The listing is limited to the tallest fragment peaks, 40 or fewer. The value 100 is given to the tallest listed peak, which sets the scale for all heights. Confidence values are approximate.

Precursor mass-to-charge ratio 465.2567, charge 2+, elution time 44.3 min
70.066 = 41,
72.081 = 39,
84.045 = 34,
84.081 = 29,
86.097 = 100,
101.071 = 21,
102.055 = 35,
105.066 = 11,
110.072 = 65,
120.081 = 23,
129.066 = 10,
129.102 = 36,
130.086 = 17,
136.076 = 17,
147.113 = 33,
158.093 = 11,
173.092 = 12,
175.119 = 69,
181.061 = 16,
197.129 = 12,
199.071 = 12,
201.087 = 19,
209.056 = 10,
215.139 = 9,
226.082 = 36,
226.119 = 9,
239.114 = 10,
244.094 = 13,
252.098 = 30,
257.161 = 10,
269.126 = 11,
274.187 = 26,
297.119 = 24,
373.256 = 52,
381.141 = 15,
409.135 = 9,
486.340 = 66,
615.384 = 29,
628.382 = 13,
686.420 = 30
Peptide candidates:
#1 ENAEIVVR (prob. 99%)
Modifications: none | Bonds covered: 6 of 7 | Protein: S-formylglutathione hydrolase (CELE_Y48G10A.1, G5EF86) | Residues: 243-250 | Observed mass: 928.499 Da | Stretches of unproven order: E1-N2
Marked peaks:
86.097: L/I immonium
175.119: y1
486.340: y4
373.256: y3
72.081: V immonium
226.082: b2-18
102.055: a1
84.045: E-18 immonium
686.420: y6
615.384: y5
274.187: y2
297.119: b3-18
201.087: int. AE
244.094: b2
173.092: int. AE-28
158.093: y1-17
257.161: y2-17

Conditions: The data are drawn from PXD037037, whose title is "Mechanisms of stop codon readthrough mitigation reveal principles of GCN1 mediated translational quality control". Species listed for the study: Caenorhabditis elegans and Homo sapiens. The digest was prepared with trypsin. Run on Q Exactive HF, fragmented with HCD.